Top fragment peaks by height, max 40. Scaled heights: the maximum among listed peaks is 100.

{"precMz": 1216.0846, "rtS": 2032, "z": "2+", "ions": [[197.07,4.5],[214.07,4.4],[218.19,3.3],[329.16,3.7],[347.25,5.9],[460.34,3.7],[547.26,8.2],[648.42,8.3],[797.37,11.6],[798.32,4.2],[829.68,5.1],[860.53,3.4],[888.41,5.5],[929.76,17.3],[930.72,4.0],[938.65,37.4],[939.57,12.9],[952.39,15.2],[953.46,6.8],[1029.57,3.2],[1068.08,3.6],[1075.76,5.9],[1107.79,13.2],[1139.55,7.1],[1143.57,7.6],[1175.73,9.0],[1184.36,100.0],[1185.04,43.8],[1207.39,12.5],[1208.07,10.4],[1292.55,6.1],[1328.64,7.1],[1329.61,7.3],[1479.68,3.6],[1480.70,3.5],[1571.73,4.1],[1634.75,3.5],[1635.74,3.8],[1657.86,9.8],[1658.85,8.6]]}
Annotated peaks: 218.19: y2 +AK; 347.25: y3 +E; 460.34: y4 +L; 547.26: y5 +S; 797.37: y7 +SY; 1139.55: y10 +QVD; 1479.68: y13 +PKD; 214.07: b2 +GR; 952.39: b8; 1292.55: b11 +PKD; 1634.75: b14 +QVD; 1107.79: b19^2; 329.16: y3-H2O; 197.07: b2-NH3; 1207.39: prec-H2O^2; 1208.07: prec-NH3^2; 798.32: y7 13C; 953.46: b8 13C; 1480.70: y13 13C; 1635.74: b14 13C
Match: GRPVTM(ox)YMPKDQVDSYSLEAK
Match probability: 0.50
Competing matches: GRPVTMYM(ox)PKDQVDSYSLEAK, probability 0.40
The fragments leave the site open.
Protein: Echinoderm microtubule-associated protein-like 1 (Eml1, Q05BC3); Residues: 192-212; Protein's organism: Mus musculus

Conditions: The protein sample was treated with trypsin for digestion. Acquisition details: instrument Orbitrap Fusion, fragmentation HCD. Fragment m/z values are accurate only to about 0.5.